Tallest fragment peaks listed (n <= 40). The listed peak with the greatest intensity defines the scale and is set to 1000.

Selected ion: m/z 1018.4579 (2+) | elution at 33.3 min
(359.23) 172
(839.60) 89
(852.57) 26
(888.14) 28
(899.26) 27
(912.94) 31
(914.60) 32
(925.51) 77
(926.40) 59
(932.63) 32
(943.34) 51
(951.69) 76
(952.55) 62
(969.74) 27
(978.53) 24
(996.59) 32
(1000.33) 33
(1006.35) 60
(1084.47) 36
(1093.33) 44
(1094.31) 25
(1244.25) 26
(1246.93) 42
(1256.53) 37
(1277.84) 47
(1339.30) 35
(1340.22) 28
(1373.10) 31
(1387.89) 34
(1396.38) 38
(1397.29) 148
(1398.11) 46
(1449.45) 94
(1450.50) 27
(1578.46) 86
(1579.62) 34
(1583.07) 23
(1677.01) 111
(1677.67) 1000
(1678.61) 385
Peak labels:
- 359.23: y_3
- 943.34: y_8
- 978.53: b_8
- 1093.33: b_9
- 1449.45: b_12
- 1578.46: b_13
- 1677.67: b_14
- 839.60: b_14^2
- 925.51: y_8-18
- 1094.31: b_9 isotope
- 1450.50: b_12 isotope
- 1579.62: b_13 isotope
- 1678.61: b_14 isotope
Call: AGSYHFEWDKEVEVPQD - 0.99
Molecular formula: C92H126N22O31; Monoisotopic mass: 2034.8959 Da; Precursor mass error: +2.6 ppm; Explained intensity: 64%; Backbone bonds with an ion: 5 of 16; Protein: 6-phosphogluconate dehydrogenase, decarboxylating (C8U37_10721, A0A2T5ILF1); Location: 462-478; Species: Trichococcus patagoniensis; Order not fixed by the main ion series: A1-W8, K10-V12, P15-D17

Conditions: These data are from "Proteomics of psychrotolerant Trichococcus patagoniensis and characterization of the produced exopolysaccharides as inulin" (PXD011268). The sample comes from Trichococcus patagoniensis. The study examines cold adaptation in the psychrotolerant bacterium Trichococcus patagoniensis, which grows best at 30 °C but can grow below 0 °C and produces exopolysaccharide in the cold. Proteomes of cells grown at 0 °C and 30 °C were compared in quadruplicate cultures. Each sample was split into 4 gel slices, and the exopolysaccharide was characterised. Sample conditions: strain: DSM 18806T; material: cells; treatment: growth at 0 °C; extract: French press lysate, in-gel tryptic digest; fraction: gel slice c. Digestion enzyme: trypsin. How were the spectra acquired? On LTQ Orbitrap, using CID. Fragment m/z values are accurate only to about 0.5.